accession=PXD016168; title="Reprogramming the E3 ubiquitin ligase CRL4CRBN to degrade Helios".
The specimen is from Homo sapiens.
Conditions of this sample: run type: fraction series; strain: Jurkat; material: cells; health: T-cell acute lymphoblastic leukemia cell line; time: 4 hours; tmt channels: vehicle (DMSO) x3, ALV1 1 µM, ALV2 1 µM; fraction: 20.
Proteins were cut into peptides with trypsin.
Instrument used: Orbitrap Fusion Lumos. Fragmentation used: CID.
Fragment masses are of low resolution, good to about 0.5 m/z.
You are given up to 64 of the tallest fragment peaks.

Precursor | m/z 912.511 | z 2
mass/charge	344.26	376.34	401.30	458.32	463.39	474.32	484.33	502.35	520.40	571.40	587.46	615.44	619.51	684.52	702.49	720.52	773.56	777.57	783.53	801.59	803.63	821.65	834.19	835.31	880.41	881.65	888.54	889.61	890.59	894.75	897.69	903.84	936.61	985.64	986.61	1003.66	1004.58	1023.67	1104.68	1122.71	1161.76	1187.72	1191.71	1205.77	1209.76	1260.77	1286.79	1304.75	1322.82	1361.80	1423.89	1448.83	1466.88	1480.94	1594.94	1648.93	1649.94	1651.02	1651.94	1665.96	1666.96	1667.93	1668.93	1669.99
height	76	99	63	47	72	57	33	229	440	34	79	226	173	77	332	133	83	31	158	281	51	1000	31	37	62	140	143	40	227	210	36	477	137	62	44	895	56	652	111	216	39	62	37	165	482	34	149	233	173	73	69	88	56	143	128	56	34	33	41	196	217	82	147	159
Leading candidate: [TMT6plex]-NGTLSVSDTTVGSK[TMT6plex], confident, 99%
Molecular formula: C71[13C]8H136N18[15N]2O28; Calculated mass: 1823.0042 Da; Matched intensity: 79%; Cleavages seen: 13 of 13; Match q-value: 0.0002; Protein: Nucleolar protein 10 (NOL10, Q9BSC4); Residues: 628-641; Taxon: Homo sapiens; Order not fixed by the main ion series: none
Peak assignments:
821.65,y6
1003.66,b8
1023.67,y8
1209.76,y10
903.84,precursor-H2O^2
520.40,y3
702.49,b5
801.59,b6
1304.75,b11
502.35,b3
615.44,b4
1122.71,y9
619.51,y4
1322.82,y11
1205.77,b10
783.53,b6-H2O
1286.79,b11-H2O
888.54,b7
1480.94,y13
936.61,y7
720.52,y5
1104.68,b9
376.34,y1
1448.83,b13
773.56,a6
587.46,a4
684.52,b5-H2O
344.26,b1
1361.80,b12
463.39,y2
1423.89,y12
401.30,b2
1187.72,b10-H2O
985.64,b8-H2O
474.32,a3
1004.58,b8 iso1
803.63,y6-H2O
889.61,b7 iso1
1191.71,y10-H2O
484.33,b3-H2O